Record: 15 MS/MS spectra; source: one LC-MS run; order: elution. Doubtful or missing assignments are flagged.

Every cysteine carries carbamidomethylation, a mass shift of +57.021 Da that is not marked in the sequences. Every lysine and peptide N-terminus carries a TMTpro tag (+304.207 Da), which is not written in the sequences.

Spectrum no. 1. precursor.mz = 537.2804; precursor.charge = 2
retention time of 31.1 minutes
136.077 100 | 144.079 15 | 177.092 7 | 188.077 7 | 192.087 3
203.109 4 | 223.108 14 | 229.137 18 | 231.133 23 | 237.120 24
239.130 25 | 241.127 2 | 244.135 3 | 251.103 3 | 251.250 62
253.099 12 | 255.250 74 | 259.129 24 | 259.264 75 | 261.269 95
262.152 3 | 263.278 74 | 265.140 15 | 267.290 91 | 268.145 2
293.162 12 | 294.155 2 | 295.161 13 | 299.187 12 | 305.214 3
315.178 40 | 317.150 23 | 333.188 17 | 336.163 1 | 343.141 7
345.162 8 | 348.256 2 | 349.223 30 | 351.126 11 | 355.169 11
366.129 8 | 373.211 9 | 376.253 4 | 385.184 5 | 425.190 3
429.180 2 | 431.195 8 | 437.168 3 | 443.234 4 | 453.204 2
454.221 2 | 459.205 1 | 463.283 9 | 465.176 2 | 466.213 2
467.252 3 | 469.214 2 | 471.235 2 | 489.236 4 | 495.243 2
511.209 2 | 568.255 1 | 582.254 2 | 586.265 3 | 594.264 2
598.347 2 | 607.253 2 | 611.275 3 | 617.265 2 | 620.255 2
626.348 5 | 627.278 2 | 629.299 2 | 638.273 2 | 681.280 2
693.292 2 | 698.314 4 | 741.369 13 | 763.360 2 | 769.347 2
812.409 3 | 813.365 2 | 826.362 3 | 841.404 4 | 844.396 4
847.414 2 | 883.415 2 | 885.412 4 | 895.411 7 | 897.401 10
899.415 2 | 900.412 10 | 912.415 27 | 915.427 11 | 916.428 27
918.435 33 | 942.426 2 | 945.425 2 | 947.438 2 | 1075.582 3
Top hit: no confident match

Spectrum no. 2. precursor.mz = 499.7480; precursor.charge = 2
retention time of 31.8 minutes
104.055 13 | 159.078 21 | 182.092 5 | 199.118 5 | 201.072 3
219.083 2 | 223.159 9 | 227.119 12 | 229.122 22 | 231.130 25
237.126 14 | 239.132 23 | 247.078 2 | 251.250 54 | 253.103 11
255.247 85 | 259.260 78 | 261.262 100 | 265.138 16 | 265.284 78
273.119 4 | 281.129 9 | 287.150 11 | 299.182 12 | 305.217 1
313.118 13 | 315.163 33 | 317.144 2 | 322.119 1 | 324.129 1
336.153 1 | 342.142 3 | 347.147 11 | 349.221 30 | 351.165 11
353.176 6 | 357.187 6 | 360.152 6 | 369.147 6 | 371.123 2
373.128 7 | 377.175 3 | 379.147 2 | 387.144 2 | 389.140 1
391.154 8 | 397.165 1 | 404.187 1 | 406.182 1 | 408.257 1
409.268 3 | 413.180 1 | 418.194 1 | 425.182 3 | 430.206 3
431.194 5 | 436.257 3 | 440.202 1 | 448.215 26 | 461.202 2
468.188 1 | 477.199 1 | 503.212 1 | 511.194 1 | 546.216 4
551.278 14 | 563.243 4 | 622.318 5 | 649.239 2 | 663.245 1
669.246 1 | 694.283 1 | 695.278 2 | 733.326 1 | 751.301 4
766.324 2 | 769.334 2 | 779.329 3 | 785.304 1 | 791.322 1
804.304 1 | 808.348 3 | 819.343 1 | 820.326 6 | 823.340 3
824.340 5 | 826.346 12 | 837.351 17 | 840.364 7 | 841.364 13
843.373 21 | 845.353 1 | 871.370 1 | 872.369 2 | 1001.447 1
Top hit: no confident match

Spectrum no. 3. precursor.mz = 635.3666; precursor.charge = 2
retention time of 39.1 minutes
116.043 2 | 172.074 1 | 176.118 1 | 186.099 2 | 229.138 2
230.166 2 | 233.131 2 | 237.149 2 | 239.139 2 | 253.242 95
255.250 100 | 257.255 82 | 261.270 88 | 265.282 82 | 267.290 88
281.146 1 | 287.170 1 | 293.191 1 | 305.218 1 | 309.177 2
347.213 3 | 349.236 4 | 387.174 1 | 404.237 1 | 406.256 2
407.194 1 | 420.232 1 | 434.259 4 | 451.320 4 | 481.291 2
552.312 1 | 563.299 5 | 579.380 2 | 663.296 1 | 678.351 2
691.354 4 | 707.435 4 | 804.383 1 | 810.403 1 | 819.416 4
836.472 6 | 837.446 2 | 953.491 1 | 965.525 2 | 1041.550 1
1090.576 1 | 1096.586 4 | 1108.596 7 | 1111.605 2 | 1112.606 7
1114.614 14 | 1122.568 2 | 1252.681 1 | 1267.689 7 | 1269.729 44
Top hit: no peptide assigned

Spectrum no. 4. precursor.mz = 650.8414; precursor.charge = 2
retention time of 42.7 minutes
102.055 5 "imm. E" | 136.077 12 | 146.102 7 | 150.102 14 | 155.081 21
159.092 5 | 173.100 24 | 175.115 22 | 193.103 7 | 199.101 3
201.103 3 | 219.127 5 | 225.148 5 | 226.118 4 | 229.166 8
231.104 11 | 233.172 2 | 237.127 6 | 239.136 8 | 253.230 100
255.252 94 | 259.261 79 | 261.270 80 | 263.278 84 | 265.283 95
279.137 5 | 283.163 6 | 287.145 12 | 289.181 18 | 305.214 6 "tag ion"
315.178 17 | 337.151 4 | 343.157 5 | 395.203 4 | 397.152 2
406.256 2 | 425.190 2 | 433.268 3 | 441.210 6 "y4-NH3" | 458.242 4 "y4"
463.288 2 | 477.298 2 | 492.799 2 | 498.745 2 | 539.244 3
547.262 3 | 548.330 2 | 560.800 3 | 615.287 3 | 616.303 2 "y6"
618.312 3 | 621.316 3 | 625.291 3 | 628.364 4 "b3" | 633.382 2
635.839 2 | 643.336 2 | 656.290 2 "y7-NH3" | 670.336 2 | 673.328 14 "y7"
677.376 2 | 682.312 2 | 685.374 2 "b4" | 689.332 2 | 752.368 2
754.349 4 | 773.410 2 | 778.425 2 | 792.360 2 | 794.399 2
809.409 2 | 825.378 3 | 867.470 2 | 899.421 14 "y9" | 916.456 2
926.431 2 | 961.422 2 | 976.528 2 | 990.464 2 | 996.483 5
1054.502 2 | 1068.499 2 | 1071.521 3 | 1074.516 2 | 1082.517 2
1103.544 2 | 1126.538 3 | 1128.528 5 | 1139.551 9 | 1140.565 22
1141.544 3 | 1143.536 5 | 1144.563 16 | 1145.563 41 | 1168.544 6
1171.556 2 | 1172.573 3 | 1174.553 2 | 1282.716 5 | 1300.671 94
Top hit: PPEGSAPGER
Estimated probability: 45%

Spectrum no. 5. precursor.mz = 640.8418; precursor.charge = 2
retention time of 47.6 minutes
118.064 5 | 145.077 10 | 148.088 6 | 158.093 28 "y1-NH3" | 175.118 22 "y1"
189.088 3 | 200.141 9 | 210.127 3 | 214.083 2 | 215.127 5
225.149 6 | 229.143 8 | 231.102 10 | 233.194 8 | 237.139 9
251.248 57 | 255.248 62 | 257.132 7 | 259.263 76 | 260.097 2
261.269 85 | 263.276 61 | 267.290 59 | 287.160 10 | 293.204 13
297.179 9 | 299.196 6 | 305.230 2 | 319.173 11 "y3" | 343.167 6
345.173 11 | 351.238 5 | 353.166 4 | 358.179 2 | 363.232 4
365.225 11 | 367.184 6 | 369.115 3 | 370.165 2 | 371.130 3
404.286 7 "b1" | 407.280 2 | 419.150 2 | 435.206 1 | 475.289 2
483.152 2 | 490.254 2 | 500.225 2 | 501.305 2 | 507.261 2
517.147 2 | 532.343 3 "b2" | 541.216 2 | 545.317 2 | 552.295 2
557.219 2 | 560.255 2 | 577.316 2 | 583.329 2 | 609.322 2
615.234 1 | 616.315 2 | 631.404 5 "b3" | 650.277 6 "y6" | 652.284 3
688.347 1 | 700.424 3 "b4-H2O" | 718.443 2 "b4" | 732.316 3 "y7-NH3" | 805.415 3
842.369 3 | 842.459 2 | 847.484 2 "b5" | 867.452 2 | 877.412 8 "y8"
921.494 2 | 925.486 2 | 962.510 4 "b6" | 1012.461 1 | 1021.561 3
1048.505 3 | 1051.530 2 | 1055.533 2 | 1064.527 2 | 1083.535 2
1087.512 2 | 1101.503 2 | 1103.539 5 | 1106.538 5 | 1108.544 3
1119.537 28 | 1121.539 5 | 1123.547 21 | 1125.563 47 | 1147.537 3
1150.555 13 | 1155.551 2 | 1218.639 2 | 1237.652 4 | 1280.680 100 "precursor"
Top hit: VQVSEDSGR
Estimated probability: 70%

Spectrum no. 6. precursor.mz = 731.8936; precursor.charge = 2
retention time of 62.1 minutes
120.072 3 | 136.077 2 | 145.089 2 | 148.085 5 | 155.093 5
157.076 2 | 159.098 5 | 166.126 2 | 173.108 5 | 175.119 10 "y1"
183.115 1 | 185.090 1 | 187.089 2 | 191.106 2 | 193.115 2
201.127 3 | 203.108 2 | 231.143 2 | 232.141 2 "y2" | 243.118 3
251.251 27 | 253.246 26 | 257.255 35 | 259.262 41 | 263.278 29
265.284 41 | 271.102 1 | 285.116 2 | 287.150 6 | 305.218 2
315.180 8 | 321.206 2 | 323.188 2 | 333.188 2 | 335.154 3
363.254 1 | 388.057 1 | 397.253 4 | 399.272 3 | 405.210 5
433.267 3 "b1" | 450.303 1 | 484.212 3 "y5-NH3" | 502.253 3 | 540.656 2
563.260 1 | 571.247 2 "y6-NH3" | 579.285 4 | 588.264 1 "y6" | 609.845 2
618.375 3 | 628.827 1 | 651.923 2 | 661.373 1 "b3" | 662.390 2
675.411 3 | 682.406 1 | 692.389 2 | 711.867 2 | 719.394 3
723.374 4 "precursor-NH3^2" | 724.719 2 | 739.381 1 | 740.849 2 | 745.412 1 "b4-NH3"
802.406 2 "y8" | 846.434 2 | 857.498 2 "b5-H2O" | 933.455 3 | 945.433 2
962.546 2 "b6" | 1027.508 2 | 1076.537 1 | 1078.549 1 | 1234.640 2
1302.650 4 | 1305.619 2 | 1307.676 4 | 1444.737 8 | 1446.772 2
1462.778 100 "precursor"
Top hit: QVETISPGDGR
Estimated probability: 60%

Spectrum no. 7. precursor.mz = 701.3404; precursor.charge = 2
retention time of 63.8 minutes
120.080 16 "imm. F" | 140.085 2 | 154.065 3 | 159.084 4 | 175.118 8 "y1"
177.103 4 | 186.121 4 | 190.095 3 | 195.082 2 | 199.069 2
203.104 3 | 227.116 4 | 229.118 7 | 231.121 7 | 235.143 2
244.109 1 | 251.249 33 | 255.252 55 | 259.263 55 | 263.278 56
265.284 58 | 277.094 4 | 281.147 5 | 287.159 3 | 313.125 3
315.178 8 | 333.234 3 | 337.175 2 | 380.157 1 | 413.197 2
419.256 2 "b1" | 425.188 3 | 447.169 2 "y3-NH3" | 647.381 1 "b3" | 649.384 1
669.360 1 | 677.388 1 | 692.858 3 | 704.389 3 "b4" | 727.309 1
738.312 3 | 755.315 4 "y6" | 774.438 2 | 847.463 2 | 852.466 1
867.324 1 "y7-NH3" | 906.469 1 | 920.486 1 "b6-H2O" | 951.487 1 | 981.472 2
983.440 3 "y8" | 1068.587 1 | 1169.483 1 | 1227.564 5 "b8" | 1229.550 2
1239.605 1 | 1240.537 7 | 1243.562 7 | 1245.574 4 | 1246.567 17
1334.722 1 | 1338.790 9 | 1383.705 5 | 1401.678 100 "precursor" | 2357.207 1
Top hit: NVEGFSCER
Estimated probability: 30%

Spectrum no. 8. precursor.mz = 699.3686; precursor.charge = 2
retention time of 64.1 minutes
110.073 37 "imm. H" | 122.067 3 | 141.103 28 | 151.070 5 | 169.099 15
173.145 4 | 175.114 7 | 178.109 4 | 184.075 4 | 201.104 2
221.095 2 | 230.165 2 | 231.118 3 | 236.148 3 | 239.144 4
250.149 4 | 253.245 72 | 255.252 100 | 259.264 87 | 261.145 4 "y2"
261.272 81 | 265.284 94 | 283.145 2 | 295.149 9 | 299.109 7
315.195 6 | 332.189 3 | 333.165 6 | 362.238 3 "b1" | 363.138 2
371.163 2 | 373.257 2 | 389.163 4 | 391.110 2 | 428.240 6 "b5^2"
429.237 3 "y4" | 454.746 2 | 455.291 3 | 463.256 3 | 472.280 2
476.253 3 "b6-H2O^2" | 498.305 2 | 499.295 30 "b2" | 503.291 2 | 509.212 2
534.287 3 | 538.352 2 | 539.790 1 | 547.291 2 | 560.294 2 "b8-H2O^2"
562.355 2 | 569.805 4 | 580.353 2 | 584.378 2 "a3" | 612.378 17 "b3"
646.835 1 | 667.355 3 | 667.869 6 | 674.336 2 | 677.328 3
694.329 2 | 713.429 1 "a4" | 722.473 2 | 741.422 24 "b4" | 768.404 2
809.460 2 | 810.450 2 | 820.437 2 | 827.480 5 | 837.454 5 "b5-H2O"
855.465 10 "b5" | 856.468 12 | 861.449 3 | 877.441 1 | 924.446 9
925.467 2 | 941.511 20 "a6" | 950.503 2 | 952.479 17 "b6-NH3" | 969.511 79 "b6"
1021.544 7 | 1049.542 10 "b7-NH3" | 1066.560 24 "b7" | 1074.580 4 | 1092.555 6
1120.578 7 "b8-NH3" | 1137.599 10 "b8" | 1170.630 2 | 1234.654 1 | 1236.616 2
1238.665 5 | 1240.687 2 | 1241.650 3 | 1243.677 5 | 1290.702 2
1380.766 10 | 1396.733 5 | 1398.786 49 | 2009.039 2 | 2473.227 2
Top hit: GHLENNPALE
Estimated probability: 99%
Precursor error: -3.2 ppm | Intensity explained: 29% | Bonds covered: 8 of 9 | Specificity: one end was not made by the enzyme | Order not shown by the fragments: L9-E10

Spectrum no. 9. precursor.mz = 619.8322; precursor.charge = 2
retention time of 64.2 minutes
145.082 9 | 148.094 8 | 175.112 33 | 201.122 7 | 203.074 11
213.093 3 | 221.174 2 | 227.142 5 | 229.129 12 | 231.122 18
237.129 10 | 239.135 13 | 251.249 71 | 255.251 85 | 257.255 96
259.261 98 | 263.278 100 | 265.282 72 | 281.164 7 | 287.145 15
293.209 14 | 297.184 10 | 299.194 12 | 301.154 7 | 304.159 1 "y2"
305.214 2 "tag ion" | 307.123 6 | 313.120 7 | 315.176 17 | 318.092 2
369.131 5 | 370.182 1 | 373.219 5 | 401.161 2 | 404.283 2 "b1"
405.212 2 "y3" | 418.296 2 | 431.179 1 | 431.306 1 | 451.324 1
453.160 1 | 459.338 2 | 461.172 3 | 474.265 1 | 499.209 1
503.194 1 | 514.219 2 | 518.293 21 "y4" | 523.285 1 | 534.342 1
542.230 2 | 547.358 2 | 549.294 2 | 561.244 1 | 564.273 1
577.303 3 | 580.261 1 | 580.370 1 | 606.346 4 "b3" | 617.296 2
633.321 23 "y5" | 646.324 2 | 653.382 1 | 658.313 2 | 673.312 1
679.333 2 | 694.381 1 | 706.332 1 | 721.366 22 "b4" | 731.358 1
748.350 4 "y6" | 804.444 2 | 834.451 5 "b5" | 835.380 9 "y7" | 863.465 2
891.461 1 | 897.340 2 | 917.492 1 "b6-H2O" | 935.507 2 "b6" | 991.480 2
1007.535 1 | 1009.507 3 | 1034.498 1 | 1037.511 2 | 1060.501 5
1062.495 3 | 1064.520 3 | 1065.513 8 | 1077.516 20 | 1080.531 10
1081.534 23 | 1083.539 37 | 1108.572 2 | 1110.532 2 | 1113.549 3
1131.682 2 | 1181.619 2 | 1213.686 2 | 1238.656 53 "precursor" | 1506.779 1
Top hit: VSDDLTER
Estimated probability: 85%
Precursor error: +1.9 ppm | Intensity explained: 14% | Bonds covered: 6 of 7 | Specificity: one end was not made by the enzyme | Order not shown by the fragments: E7-R8

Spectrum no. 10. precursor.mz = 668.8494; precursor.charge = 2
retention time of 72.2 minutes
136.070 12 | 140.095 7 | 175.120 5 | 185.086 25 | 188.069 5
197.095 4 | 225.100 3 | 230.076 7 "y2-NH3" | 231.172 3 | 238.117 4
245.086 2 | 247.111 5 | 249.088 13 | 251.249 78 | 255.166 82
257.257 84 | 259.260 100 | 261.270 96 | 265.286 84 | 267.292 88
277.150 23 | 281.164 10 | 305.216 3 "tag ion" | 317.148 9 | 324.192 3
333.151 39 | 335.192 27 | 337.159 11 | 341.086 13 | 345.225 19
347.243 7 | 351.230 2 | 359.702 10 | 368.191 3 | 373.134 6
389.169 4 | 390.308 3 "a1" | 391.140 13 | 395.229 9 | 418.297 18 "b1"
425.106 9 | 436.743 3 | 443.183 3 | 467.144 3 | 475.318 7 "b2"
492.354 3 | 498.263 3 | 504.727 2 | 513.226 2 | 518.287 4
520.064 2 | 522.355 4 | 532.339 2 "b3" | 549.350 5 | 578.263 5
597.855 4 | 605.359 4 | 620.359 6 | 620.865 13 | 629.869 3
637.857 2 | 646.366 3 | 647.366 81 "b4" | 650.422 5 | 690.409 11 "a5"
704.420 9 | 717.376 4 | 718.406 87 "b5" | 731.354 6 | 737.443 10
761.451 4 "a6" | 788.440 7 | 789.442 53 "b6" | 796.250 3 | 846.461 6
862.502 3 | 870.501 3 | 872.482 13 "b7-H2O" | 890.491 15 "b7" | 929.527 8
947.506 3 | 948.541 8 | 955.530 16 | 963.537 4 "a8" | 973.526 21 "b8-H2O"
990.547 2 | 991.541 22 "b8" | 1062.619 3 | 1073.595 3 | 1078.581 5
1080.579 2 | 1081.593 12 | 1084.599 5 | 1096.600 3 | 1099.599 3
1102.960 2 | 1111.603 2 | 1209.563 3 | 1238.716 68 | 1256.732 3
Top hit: IGGDAATTVNN
Estimated probability: 90%
Precursor error: -8.4 ppm | Intensity explained: 23% | Bonds covered: 8 of 10 | Specificity: one end was not made by the enzyme | Order not shown by the fragments: V9-N11

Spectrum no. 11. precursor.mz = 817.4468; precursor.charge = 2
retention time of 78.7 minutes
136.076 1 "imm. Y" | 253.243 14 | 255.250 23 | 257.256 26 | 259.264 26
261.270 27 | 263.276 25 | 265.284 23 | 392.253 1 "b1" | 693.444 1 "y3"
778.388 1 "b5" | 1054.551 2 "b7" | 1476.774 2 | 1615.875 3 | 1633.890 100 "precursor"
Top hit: SGEAEYIEK
Estimated probability: 85%
Precursor error: -4.0 ppm | Intensity explained: 39% | Bonds covered: 4 of 8 | Specificity: one end was not made by the enzyme | Order not shown by the fragments: G2-E5, E8-K9

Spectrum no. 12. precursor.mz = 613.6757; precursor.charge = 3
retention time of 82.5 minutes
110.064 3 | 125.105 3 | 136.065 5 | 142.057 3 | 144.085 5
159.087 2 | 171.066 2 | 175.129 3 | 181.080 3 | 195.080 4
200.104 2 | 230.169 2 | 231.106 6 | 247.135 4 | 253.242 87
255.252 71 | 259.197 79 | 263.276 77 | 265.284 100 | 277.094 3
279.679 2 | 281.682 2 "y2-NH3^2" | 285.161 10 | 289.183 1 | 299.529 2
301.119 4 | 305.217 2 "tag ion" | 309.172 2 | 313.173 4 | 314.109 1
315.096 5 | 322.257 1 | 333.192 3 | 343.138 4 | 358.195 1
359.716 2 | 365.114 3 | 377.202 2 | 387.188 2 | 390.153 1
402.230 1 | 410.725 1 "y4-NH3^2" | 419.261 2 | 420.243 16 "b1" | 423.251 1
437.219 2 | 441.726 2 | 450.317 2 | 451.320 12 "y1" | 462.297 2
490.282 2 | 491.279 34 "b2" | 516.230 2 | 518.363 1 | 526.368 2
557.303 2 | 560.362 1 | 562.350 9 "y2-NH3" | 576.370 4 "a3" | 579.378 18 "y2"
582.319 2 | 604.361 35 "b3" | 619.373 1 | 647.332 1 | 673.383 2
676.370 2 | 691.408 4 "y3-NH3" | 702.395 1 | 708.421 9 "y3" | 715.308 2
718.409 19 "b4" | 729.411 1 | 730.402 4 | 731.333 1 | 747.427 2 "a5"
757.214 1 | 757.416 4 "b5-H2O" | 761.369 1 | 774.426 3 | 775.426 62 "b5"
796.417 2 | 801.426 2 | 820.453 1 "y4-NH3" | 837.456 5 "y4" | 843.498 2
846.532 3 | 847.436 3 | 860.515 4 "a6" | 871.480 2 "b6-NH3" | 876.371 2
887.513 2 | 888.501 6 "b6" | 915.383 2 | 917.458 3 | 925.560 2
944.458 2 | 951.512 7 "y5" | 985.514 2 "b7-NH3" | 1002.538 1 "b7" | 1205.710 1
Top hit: DAINGLNEEQK
Estimated probability: 99%
Precursor error: +1.2 ppm | Intensity explained: 31% | Bonds covered: 10 of 10 | Specificity: one end was not made by the enzyme | Order not shown by the fragments: none

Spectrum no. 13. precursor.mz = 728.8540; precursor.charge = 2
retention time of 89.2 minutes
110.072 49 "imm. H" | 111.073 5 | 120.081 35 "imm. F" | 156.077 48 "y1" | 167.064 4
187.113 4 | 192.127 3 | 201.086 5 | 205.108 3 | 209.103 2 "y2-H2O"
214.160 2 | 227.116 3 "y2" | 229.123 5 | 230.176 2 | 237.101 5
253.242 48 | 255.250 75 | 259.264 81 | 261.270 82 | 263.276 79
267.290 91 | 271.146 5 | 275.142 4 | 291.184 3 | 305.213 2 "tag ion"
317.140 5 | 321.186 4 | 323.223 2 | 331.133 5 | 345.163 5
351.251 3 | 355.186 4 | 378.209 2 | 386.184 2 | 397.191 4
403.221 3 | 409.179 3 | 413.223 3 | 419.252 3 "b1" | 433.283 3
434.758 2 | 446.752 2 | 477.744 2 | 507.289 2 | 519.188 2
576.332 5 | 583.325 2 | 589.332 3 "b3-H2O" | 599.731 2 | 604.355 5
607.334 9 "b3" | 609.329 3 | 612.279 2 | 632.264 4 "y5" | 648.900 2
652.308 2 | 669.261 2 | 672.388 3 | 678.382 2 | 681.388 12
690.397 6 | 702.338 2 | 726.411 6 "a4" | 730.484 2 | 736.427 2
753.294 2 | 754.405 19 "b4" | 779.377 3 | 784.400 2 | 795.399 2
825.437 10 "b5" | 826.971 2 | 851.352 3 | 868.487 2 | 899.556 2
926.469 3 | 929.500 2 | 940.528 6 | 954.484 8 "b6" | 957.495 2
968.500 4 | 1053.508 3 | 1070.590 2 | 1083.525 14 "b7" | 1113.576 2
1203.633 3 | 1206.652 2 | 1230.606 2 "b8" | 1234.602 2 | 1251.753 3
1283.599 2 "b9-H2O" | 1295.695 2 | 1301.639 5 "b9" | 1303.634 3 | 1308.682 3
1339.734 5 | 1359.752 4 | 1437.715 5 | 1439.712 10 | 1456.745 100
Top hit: NSTFAEEFAH
Estimated probability: 99%
Precursor error: -1.4 ppm | Intensity explained: 22% | Bonds covered: 8 of 9 | Specificity: one end was not made by the enzyme | Order not shown by the fragments: S2-T3

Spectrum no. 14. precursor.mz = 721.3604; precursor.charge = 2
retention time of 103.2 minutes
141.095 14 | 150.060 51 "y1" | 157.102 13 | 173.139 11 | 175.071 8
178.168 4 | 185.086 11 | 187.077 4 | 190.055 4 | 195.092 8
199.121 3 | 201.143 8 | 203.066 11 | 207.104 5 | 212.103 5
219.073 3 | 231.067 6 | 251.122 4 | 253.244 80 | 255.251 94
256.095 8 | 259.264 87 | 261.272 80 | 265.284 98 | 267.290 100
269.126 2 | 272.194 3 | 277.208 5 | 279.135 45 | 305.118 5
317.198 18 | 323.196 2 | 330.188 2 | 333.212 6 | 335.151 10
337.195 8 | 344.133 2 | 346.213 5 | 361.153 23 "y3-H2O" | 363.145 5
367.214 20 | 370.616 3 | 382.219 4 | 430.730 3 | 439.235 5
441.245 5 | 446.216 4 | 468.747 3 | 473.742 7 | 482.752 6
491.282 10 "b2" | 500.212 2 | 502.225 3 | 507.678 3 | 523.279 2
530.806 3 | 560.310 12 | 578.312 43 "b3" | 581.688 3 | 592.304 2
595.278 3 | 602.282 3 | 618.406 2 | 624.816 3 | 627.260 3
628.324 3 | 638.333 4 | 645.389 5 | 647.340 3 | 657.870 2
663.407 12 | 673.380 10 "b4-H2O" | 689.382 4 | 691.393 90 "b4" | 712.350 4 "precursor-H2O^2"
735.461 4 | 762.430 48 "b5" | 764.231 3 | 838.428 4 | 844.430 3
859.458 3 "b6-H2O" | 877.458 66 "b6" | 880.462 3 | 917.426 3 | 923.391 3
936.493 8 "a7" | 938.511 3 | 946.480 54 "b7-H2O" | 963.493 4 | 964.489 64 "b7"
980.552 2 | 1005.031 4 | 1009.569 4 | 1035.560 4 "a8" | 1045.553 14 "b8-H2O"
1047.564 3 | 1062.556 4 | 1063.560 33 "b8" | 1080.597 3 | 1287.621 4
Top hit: GESLADSVQTM
Estimated probability: 99%
Precursor error: -2.0 ppm | Intensity explained: 35% | Bonds covered: 8 of 10 | Specificity: one end was not made by the enzyme | Order not shown by the fragments: G1-E2, Q9-T10

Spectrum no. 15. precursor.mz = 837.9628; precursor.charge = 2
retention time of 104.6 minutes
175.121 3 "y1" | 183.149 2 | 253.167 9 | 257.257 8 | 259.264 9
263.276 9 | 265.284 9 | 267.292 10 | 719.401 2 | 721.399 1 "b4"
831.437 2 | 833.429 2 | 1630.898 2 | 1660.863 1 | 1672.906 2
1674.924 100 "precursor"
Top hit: SEVTPTPLEELR
Estimated probability: 60%

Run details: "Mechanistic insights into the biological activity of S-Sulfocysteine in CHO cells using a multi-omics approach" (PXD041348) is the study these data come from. The sample was sourced from Cricetulus griseus. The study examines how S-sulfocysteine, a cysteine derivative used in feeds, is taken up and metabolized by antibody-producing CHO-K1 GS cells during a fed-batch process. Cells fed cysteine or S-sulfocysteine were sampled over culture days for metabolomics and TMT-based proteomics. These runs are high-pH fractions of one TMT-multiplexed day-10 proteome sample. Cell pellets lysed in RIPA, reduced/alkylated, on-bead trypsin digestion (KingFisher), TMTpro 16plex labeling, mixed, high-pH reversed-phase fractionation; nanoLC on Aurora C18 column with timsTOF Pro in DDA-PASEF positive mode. The sample: run type: fraction series; strain: CHO-K1 GS; material: cells; extract: tryptic peptides, high pH reversed-phase fraction; fraction: fraction 1. The proteins had been digested by trypsin. The peptides were measured on timsTOF Pro.